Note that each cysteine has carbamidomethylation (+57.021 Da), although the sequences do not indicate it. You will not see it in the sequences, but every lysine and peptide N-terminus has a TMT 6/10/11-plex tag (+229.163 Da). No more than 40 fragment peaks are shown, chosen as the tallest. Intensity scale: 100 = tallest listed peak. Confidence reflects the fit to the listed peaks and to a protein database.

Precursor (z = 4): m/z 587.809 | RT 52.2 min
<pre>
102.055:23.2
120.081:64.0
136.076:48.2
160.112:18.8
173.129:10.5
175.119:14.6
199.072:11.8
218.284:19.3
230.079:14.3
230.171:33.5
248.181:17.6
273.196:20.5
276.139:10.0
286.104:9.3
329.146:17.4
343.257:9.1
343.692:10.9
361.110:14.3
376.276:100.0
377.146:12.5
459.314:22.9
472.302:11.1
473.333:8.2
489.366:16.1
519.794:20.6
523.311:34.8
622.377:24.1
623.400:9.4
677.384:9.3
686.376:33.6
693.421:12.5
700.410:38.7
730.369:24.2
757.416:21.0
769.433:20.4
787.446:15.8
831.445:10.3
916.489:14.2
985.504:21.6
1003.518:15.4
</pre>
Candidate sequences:
* LEDLSESIVNDFAYM[Oxidation]K, probability 99%
PTMs: oxidation on M15; Chemical formula: C99[13C]8H168N20[15N]2O34S; Bonds covered: 10 of 15; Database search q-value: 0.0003; Protein match: Transmembrane emp24 domain-containing protein 10 (Tmed10, Q63584); Protein positions: 154-169; Residues whose order the peaks leave open: D3-L4, I8-F12
Marked peaks:
  102.055 immonium E
  120.081 immonium F
  136.076 immonium Y
  230.079 internal-ND
  230.171 intact tag
  329.146 internal-VND
  343.257 b1
  343.692 y3++
  376.276 y1
  377.146 internal-NDF
  459.314 y2-CH4SO
  472.302 b2
  523.311 y2
  622.377 y3-CH4SO
  686.376 y3
  700.410 b4
  757.416 y4
  769.433 b5-H2O
  787.446 b5
  916.489 b6
  985.504 b7-H2O
  1003.518 b7

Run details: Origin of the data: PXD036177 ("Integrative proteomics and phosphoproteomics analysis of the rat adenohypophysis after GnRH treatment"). The biological material was derived from Rattus norvegicus. Sample details: material: adenohypophysis; multiplexed conditions: negative control and GnRH (gonadorelin) treated. Digestion enzyme: trypsin. The peptide ions were fragmented by HCD; the mass spectrometer was Q Exactive HF.